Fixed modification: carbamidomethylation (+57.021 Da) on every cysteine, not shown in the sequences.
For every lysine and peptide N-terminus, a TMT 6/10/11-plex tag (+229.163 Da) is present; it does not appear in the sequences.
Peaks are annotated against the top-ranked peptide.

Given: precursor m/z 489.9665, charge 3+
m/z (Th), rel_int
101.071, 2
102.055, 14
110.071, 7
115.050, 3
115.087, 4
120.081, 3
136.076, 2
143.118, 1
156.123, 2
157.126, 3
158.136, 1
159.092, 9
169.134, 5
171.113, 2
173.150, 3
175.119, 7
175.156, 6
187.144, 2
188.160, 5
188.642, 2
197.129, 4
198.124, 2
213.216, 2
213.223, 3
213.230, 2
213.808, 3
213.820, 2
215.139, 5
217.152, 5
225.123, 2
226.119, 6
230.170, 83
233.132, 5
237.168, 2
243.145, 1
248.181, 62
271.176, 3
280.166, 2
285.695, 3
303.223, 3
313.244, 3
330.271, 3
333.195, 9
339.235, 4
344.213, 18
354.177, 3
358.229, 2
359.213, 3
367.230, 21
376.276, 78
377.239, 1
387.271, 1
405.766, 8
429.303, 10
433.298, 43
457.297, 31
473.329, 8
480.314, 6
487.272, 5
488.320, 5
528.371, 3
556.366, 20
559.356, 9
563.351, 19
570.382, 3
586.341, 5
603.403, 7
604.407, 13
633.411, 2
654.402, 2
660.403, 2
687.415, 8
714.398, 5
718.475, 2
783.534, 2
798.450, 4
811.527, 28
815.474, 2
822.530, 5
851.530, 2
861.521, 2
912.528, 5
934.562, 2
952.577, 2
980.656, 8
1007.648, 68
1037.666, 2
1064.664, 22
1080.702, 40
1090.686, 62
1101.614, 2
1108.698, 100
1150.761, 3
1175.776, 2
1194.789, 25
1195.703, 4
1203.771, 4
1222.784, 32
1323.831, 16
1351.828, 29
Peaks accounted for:
175.119  y1 +R
387.271  y3 +VI
488.320  y4 +T
559.356  y5 +A
687.415  y6 +Q
815.474  y7 +Q
912.528  y8 +P
344.213  b1 +N
457.297  b2 +L
556.366  b3 +V
271.176  y2-NH3
798.450  y7-NH3
429.303  a2
528.371  a3
101.071  immonium Q
230.170  tag ion
Peptide: NLVPQQATVIR
Confidence in the match: 0.90
Mods: only the fixed ones | Chemical formula: C62[13C]4H115N18[15N]O18 | Precursor mass error: +0.3 ppm | Source protein: Potassium-transporting ATPase alpha chain 1 (ATP4A, P20648) | Protein's organism: Homo sapiens

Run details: Species sampled: Homo sapiens. Recorded for this sample: material: esophageal biopsy; multiplexed: Barrett's esophagus, paired adjacent normal and non-Barrett's control biopsies. Digestion of the proteins employed trypsin. The experiment used Q Exactive HF-X as its mass spectrometer. The peak lists were processed by MaxQuant, which moves fragments of known charge to their 1+ m/z.